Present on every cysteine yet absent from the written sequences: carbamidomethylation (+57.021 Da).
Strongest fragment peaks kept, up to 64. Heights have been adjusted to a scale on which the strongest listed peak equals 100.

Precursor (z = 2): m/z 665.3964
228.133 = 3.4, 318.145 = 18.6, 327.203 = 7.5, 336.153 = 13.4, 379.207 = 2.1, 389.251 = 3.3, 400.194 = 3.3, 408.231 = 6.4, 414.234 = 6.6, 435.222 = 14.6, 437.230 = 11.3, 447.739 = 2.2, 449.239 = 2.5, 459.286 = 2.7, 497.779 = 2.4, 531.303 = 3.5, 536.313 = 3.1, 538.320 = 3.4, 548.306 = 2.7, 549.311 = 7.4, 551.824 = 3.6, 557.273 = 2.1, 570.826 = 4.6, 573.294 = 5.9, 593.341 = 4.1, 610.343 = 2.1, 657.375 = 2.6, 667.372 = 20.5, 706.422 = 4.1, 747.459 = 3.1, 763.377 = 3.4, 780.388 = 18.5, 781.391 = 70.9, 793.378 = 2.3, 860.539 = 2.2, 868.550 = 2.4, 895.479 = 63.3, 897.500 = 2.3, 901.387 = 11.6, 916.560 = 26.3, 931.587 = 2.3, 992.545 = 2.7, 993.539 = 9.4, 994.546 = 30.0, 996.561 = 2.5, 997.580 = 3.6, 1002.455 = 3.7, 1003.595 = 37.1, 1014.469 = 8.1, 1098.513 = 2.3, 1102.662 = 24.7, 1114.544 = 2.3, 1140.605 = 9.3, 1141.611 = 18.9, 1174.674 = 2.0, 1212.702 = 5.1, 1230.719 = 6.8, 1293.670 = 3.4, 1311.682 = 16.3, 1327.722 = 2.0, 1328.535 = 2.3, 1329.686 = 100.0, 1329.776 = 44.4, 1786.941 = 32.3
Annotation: 379.207 [y3 +FGR], 593.341 [y4 +K[hydroxyisobutyryl]], 706.422 [y5 +I], 916.560 [y7 +PL], 1003.595 [y8 +S], 1102.662 [y9 +V], 551.824 [y9(2+)], 1230.719 [y10 +Q], 228.133 [b2 +VQ], 327.203 [b3 +V], 414.234 [b4 +S], 1212.702 [y10-H2O]
Proposed peptides:
1. VQVSPLIK[hydroxyisobutyryl]FGR - fairly confident
Chemical formula: C62H104N16O16
Mass error: -2.5 ppm
Matched intensity: 18%
Cleavages seen: 7 of 10
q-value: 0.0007
Protein match: ATP synthase F(0) complex subunit e, mitochondrial (Atp5me, Q06185)
Position in protein: 5-15
Species: Mus musculus
Measured neutral mass: 1328.778 Da
Cleavage: one end was not made by the enzyme
Order not fixed by the main ion series: P5-L6, F9-R11

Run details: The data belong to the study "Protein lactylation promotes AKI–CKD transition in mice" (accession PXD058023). Organism of origin: Mus musculus. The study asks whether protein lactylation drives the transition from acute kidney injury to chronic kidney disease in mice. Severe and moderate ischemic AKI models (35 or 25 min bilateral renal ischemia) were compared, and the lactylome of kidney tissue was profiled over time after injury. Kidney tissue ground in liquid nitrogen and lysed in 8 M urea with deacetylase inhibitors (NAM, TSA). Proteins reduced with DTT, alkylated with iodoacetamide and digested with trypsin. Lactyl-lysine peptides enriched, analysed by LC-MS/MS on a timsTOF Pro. The digestion used trypsin. Instrument of acquisition: timsTOF Pro. Multiply charged fragments may be listed at their singly charged m/z, since the data were charge-deconvoluted.